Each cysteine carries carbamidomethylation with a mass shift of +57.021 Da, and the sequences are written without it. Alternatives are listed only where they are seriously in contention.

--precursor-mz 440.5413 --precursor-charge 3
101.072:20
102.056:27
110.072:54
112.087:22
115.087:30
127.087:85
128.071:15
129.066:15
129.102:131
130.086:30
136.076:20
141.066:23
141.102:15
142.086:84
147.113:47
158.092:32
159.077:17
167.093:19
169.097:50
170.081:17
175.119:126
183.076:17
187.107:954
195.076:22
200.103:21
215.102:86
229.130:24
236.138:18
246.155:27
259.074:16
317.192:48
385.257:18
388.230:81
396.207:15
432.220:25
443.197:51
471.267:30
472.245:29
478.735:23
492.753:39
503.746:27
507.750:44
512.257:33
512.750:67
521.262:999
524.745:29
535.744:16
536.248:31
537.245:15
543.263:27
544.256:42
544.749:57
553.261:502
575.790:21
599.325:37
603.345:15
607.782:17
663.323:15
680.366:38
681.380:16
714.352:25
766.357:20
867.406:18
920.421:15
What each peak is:
521.26  y10-CH4SO++
187.11  a2
553.26  y10++
175.12  y1
215.10  b2
388.23  y4
544.75  y10-NH3++
443.20  internal GNRD
317.19  y3
544.26  y10-H2O++
599.33  y6-CH4SO
158.09  y1-NH3
471.27  y5-CH4SO
246.16  y2
714.35  y7-CH4SO
229.13  y2-NH3
112.09  imm. R-NH3
101.07  imm. Q
663.32  y6
Suggested sequence: DVGNRDQM[Oxidation]AAAR (confident)
Elemental formula: C50H86N20O20S | Calculated mass: 1318.6048 Da | Precursor mass error: -2.1 ppm | Matched intensity: 70% | Neutral mass: 1318.602 Da

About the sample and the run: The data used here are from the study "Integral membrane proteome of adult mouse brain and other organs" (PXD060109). This sample is of Mus musculus origin. The sample: genotype: wild type; material: lung; extract: integral membrane fraction (carbonate-extracted); time: adult. The proteins had been digested by trypsin.